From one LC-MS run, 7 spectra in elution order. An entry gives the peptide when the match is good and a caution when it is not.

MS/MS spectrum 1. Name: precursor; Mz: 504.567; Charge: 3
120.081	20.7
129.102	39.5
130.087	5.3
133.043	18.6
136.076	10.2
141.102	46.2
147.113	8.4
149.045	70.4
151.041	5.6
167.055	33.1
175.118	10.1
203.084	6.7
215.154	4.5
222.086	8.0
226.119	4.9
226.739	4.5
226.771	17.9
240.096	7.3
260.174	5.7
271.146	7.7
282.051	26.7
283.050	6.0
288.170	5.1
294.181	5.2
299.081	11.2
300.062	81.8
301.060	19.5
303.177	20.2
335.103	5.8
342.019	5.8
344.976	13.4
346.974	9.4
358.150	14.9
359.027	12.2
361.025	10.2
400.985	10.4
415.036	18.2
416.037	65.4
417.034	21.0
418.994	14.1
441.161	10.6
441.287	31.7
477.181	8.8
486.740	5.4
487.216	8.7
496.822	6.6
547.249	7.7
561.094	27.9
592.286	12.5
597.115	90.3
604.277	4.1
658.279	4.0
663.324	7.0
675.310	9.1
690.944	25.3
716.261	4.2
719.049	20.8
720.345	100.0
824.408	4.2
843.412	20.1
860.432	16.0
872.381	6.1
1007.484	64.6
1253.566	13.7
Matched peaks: 175.118 [y1+ +R] | 303.177 [y2+ +Q] | 547.249 [y4+ +ED] | 675.310 [y5+ +Q] | 658.279 [y5-NH3+] | 120.081 [imm(F)] | 133.043 [imm(C(cam))]
Call: KLFSNC[Carbamidomethyl]SQEDQR (moderate)
Neutral mass: 1510.679 Da

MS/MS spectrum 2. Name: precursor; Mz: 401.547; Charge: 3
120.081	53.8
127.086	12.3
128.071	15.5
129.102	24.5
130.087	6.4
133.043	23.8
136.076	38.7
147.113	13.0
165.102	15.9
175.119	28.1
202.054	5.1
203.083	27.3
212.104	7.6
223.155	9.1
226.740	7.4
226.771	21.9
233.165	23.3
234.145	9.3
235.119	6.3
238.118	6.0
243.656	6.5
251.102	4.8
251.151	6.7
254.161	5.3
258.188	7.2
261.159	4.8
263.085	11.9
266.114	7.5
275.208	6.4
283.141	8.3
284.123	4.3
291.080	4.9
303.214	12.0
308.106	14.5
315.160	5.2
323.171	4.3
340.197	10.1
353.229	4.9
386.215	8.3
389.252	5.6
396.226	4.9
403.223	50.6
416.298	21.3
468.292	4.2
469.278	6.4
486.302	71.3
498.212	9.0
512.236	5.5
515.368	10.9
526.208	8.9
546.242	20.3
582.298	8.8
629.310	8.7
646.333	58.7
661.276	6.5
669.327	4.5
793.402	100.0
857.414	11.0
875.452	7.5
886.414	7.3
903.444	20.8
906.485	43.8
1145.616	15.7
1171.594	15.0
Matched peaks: 254.161 [b2+ +RP] | 353.229 [b3+ +V] | 582.298 [b5+ +ND] | 669.327 [b6+ +S] | 903.444 [b8+ +PH] | 283.141 [b5-NH3++] | 886.414 [b8-NH3+] | 875.452 [a8+]
Call: RPVNDSPHIAP (moderate)
Neutral mass: 1201.619 Da

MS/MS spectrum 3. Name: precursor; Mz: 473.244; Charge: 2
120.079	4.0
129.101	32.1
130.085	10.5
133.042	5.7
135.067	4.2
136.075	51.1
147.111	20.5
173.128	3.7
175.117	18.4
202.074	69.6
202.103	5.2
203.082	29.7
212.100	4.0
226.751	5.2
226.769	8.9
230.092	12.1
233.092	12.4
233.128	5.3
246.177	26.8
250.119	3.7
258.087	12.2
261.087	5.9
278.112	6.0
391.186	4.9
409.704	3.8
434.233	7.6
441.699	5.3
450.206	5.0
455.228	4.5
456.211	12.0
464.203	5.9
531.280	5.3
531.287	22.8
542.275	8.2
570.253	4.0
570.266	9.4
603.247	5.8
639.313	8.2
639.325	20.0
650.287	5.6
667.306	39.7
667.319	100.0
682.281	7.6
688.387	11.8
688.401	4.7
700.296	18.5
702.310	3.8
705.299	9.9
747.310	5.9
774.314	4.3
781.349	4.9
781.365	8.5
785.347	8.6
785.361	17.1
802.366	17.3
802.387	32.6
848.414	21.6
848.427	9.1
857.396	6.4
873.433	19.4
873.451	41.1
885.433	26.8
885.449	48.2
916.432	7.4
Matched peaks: 147.111 [y1+ +K] | 246.177 [y2+ +V] | 688.387 [y6+] | 848.427 [y7+ +C[Carbamidomethyl]] | 258.087 [b2+ +PC[Carbamidomethyl]] | 700.296 [b6+] | 129.101 [y1-H2O+] | 130.085 [y1-NH3+] | 682.281 [b6-H2O+] | 781.349 [b7-H2O+] | 391.186 [b7-H2O++] | 230.092 [a2+] | 133.042 [imm(C(cam))]
Call: PC[Carbamidomethyl]AQKDVK (low)
Neutral mass: 944.473 Da

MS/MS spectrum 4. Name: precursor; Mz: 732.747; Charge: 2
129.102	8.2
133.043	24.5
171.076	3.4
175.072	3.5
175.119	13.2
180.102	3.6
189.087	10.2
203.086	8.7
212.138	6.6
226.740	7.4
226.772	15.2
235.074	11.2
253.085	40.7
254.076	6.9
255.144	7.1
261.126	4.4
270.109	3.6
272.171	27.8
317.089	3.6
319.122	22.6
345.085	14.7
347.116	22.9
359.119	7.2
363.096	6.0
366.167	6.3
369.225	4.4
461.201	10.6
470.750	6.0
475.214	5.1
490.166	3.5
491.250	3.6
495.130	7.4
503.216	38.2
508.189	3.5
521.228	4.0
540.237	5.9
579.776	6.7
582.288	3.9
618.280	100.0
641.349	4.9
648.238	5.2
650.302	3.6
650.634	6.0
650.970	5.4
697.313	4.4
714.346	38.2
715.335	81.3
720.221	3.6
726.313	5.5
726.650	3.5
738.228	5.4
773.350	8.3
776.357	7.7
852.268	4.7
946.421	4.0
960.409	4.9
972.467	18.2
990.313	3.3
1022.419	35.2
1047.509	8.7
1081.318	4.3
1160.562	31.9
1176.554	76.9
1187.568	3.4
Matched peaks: 253.085 [y2+ +M[Oxidation]S] | 366.167 [y3+ +I] | 363.096 [b3+ +DSC[Carbamidomethyl]] | 738.228 [b7+] | 852.268 [b8+ +N] | 189.087 [y2-CH4SO+] | 235.074 [y2-H2O+] | 508.189 [y4-H2O+] | 345.085 [b3-H2O+] | 720.221 [b7-H2O+] | 1081.318 [b10-H2O+] | 175.072 [a2+] | 133.043 [imm(C(cam))]
Call: DSC[Carbamidomethyl]SC[Carbamidomethyl]GANSC[Carbamidomethyl]IM[Oxidation]S (moderate)
Neutral mass: 1463.479 Da

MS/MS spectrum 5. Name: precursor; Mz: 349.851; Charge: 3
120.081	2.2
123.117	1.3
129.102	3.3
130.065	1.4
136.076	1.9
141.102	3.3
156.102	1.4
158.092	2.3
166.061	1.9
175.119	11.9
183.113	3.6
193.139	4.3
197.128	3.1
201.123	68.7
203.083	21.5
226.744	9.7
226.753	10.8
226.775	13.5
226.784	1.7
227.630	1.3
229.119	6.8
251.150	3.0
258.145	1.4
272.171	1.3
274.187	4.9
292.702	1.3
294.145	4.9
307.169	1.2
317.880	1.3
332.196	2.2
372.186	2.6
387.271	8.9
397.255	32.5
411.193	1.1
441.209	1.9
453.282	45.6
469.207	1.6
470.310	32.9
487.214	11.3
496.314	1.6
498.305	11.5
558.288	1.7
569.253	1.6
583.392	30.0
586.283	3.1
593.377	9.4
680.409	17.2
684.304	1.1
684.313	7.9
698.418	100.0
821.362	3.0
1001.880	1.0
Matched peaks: 175.119 [y1+ +R] | 684.313 [y5+] | 821.362 [y6+ +H] | 411.193 [y6++] | 158.092 [y1-NH3+] | 136.076 [imm(Y)]
Call: LLHYSVC[Carbamidomethyl]R (very low)
Neutral mass: 1046.531 Da

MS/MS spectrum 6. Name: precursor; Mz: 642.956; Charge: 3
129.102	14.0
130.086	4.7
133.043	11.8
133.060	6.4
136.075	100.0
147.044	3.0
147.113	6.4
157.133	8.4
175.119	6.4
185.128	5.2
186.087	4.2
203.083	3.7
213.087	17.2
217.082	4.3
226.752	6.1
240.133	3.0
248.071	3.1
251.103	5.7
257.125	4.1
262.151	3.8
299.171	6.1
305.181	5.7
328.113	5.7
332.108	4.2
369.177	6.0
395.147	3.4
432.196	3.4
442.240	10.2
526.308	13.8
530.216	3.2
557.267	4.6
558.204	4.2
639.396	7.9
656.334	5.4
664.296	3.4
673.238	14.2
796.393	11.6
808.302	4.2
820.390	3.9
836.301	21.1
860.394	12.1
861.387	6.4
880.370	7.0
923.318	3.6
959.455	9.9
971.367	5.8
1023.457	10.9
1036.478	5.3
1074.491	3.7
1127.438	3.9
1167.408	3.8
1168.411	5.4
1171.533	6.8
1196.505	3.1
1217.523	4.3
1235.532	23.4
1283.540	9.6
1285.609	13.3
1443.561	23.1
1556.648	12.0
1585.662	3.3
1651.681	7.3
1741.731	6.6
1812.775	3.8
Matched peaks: no assignments
Call: none found
Neutral mass: 1925.846 Da

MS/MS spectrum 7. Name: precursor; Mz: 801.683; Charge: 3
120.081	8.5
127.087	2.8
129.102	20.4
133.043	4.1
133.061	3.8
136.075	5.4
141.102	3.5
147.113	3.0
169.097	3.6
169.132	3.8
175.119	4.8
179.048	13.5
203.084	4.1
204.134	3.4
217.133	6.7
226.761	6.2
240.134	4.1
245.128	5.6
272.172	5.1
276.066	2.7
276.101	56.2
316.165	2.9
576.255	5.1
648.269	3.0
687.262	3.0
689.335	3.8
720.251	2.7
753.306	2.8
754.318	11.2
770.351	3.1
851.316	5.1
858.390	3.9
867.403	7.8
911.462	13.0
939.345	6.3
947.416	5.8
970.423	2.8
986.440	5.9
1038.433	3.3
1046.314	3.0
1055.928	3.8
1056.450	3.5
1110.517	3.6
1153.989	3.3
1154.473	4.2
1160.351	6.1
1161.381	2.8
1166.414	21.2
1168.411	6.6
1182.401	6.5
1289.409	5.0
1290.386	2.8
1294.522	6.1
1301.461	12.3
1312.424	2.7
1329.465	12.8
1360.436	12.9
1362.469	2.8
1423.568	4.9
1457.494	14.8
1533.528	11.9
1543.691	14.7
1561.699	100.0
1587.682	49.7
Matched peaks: 175.119 [y1+ +R] | 272.172 [y2+ +P] | 576.255 [y5+ +C[Carbamidomethyl]GS] | 851.316 [y7+ +C[Carbamidomethyl]D] | 1166.414 [y10+ +GEE] | 1294.522 [y11+ +K] | 1423.568 [y12+ +E] | 754.318 [b7+] | 867.403 [b8+ +L] | 133.043 [imm(C(cam))]
Call: PPVC[Carbamidomethyl]GNELLEKGEEC[Carbamidomethyl]DC[Carbamidomethyl]GSPR (high)
Mods: carbamidomethylation on C4, carbamidomethylation on C15 and carbamidomethylation on C17; Intensity explained: 13%; Neutral mass: 2402.027 Da; Specificity: one end was not made by the enzyme; Residues whose order the peaks leave open: P1-E7, G12-E14, C15-D16, C17-S19

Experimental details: Recorded for this sample: material: venom (pooled per species); extract: in-solution tryptic digest (FASP); setting: wild-caught, Amazon rainforest. Protein cleavage by trypsin. These spectra were measured on Orbitrap Exploris 480.